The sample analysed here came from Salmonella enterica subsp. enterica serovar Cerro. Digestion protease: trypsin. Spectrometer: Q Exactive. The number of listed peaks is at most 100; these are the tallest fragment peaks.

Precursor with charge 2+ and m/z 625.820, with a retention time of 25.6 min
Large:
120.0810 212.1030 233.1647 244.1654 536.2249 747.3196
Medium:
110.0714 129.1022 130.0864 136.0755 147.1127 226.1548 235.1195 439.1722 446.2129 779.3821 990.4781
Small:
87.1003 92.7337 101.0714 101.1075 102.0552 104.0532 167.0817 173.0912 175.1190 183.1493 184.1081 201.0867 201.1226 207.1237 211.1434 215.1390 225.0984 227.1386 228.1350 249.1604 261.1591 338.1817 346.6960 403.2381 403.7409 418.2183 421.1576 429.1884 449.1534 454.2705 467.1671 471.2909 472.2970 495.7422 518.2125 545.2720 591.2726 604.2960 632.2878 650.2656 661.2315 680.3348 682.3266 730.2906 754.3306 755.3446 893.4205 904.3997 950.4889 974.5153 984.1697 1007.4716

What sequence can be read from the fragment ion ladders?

For precursor m/z 625.820 and charge 2+: neutral mass 1249.625 Da.

Reading from the C-terminal end, the y series starts at water plus a proton (19.018):
y1 147.1127: +128.0949 = K
y2 244.1654: +97.0527 = P
y4 545.2720: +301.1066 = perhaps D + W (order unknown)
y5 682.3266: +137.0546 = H
y6 779.3821: +97.0555 = P
y7 893.4205: +114.0384 = N
y8 990.4781: +97.0576 = P
Remaining mass between the last y ion and MH+: 260.15 = perhaps F + L/I (order unknown)

b series from the N-terminal end, starting value H+ (1.007):
b2 261.1591: +260.1518 = perhaps F + L/I (order unknown)
b ion 1007.4716: +746.3125 = a gap, left open
From: last b ion; to: whole peptide (MH+ - H2O); difference: 225.15 = perhaps K + P (order unknown)

That gives (260.1518 Da)PNPH(301.1066 Da)PK; these steps do not settle the rest.

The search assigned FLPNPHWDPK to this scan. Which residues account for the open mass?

260.1518: FL, 260.152 by calculation
301.1066: WD, 301.106 by calculation
Peptide mass: 1249.624 Da (calculated).

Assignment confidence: 99%
Annotated peaks: imm. K = 101.1075, imm. H = 110.0714, imm. F = 120.0810, y1-H2O = 129.1022, y1-NH3 = 130.0864, y1 = 147.1127, internal LP-CO = 183.1493, internal PN-CO = 184.1081, internal PH-CO = 207.1237, internal LP = 211.1434, internal PN = 212.1030, y2-H2O = 226.1548, y2-NH3 = 227.1386, a2 = 233.1647, internal PH = 235.1195, y2 = 244.1654, b2 = 261.1591, internal HWD = 439.1722, internal PNPH = 446.2129, y8++ = 495.7422, internal PHWD = 536.2249, y4 = 545.2720, y5 = 682.3266, internal PNPHWD = 747.3196, y6 = 779.3821, y7 = 893.4205, y8 = 990.4781, b8 = 1007.4716